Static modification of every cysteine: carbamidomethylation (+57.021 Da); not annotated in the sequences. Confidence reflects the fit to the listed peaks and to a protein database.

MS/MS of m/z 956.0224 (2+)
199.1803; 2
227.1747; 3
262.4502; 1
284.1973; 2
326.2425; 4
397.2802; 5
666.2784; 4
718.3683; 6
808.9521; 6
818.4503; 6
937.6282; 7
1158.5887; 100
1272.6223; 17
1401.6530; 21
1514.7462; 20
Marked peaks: 818.4503 [y7] | 1158.5887 [y10 +PQD] | 1272.6223 [y11 +N] | 1401.6530 [y12 +E] | 1514.7462 [y13 +I] | 227.1747 [b2 +II] | 326.2425 [b3 +V] | 397.2802 [b4 +A] | 199.1803 [a2] | 284.1973 [internal-IVA]
Putative peptide: IIVAIENPQDICVLSAR
P(correct): 0.90
Modifications: only the fixed ones | Elemental formula: C83H143N23O26S | Calculated mass: 1910.0295 Da | Error: +0.4 ppm | Cleavages seen: 7 of 16 | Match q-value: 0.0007

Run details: This one is from Chlamydomonas reinhardtii. Recorded for this sample: material: cells, membrane-enriched pellet; treatment: control (UV-B blocked); time: 16 h; medium: High Salt Medium. The protease here was trypsin. Source instrument: Q Exactive HF.